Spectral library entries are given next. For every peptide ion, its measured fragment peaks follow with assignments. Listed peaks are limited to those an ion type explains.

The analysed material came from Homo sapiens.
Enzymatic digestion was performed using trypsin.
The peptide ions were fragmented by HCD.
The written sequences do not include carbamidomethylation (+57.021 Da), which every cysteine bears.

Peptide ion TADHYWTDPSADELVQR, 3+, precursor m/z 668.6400
(759.40) 100 <y6+>
(644.37) 98 <y5+>
(515.33) 92 <y4+>
(402.25) 87 <y3+>
(917.47) 71 <y8+>
(990.39) 70 <b8+>
(830.44) 66 <y7+>
(175.12) 56 <y1+>
(588.24) 52 <b5+>
(303.18) 41 <y2+>
(507.76) 38 <y9++>
(774.32) 30 <b6+>
(371.16) 30 <int DPSA>
(185.09) 28 <int PS>
(1014.51) 27 <y9+>
(167.08) 24 <int PS-H2O>
(157.10) 24 <int PS-CO>
(425.18) 23 <b4+>
(560.25) 22 <a5+>
(626.37) 21 <y5-H2O+>
(286.15) 20 <y2-NH3+>
How sure: 0.99